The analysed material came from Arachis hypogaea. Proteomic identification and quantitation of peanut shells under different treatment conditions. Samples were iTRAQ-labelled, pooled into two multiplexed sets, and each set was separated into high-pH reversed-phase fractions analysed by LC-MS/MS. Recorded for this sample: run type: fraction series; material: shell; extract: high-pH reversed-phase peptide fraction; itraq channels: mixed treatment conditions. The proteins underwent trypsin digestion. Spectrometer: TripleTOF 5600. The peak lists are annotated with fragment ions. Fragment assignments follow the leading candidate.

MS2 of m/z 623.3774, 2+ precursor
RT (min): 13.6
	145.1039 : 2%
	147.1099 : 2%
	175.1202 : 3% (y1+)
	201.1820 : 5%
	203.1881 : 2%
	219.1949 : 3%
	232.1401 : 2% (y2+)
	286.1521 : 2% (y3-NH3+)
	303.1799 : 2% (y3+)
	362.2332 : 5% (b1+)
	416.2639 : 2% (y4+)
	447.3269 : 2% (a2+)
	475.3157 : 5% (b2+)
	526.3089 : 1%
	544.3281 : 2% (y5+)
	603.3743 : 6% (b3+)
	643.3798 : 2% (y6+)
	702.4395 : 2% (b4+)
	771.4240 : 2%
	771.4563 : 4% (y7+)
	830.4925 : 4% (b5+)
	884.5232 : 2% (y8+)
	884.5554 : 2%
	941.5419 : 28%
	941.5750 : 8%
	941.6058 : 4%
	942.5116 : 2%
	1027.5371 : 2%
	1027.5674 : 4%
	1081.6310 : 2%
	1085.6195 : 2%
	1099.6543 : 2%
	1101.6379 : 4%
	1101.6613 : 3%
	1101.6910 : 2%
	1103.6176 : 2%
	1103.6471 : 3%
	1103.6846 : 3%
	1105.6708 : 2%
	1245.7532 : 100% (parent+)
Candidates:
* [+304.2054]-GIQVQIAGR (prob. 0.99)
Modified residues: an iTRAQ 8-plex tag on the N-terminus | Error: -8.4 ppm | Backbone bonds with an ion: 8 of 8 | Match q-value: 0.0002